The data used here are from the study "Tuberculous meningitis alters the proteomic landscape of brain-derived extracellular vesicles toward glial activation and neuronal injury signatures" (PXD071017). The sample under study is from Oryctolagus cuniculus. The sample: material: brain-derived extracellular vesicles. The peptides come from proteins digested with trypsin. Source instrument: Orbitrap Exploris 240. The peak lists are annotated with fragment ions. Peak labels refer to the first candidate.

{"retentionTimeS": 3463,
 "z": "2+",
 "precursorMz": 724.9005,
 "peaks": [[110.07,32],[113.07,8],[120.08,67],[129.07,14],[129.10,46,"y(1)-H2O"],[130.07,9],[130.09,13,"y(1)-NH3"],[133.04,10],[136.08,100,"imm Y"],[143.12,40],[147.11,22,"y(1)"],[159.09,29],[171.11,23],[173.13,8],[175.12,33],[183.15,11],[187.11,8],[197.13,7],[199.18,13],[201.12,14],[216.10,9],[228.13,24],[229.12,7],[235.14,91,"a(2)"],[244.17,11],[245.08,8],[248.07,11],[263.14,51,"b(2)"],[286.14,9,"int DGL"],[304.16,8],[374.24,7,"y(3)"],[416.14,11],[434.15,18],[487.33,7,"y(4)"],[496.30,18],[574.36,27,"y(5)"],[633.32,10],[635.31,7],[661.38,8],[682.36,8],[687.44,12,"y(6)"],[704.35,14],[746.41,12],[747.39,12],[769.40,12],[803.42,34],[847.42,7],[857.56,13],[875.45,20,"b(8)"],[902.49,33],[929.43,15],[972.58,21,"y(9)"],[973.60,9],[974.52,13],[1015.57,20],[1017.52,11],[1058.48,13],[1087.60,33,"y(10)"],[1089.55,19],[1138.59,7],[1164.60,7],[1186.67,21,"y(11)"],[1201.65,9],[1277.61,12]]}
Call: VYVDDGLISLQVK
Confidence: 99%
Modified residues: none
Monoisotopic mass: 1447.7922 Da
Mass error: -4.0 ppm
Matched intensity: 39%
Bond coverage: 8 of 12
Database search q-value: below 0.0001
Neutral mass: 1447.786 Da